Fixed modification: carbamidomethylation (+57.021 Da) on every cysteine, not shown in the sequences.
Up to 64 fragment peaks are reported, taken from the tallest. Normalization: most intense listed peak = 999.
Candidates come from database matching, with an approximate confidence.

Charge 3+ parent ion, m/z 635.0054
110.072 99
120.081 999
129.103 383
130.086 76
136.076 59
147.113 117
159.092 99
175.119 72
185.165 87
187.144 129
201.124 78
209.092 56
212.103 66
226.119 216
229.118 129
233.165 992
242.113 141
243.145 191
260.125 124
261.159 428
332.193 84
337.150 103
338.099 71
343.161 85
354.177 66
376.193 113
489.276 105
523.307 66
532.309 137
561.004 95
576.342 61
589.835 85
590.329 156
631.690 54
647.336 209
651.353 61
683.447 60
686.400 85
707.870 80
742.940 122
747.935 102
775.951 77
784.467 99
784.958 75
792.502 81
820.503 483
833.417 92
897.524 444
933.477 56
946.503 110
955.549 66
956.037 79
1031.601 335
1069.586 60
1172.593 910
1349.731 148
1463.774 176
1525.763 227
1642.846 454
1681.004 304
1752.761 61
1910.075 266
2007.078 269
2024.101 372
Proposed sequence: FLVENKPELWDSLANK - confident, 99%
Formula: C88H135N21O26
Monoisotopic mass: 1901.9887 Da
Error: +3.0 ppm
Bond coverage: 10 of 15
Neutral mass: 1901.994 Da
Residues whose order the peaks leave open: F1-L2, V3-E4, N5-K6, P7-E8, S12-L13
What each peak is: 147.113 [y1], 332.193 [y3], 532.309 [y5], 647.336 [y6], 833.417 [y7], 946.503 [y8], 1172.593 [y10], 707.870 [y12^2+], 261.159 [b2], 1642.846 [b14], 129.103 [y1-18], 130.086 [y1-17], 243.145 [y2-18], 1525.763 [y13-18], 233.165 [a2], 201.124 [internal SL], 229.118 [internal VE], 343.161 [internal VEN], 120.081 [F immonium], 159.092 [W immonium]

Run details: The sample material stems from Apis mellifera. Sample details: material: crude venom. Proteolytic enzyme: trypsin. Acquisition was done on Q Exactive HF-X.